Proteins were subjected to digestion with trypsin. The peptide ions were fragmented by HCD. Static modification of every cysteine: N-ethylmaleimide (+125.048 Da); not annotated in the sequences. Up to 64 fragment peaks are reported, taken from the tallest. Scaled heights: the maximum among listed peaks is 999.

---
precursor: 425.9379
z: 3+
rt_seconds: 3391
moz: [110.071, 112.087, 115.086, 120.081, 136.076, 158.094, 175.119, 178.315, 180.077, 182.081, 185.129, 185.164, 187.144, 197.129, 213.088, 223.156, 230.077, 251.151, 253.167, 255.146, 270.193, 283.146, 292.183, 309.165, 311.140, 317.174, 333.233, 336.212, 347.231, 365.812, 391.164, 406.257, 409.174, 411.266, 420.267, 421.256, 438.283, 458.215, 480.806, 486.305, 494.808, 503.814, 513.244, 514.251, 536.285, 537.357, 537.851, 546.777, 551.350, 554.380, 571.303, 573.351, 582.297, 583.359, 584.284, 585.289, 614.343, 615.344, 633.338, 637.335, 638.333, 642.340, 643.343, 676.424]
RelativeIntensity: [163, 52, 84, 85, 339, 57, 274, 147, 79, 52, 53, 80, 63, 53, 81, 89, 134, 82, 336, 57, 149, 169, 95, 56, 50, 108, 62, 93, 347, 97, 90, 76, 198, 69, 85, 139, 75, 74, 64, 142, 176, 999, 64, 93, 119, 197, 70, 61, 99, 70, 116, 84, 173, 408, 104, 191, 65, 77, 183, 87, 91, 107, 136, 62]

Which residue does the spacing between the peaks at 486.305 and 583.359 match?
The interval measures 97.054 and matches proline (P), residue mass 97.053.

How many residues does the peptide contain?
It has 11 residues.

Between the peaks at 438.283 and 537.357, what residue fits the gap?
Gap 99.074: valine (V), residue mass 99.068.

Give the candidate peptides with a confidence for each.
LRPAVRPPTIR
Probability: 0.99
Could also be: n/a

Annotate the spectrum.
175.119 → y_1+
486.305 → y_4+
583.359 → y_5+
292.183 → y_5++
503.814 → y_9++
336.212 → y_9+++
270.193 → b_2+
438.283 → b_4+
537.357 → b_5+
347.231 → b_6++
494.808 → b_9++
551.350 → b_10++
158.094 → y_1-NH3+
573.351 → y_10-NH3++
253.167 → b_2-NH3+
421.256 → b_4-NH3+
676.424 → b_6-NH3+
420.267 → precursor-NH3+++
112.087 → immonium R-NH3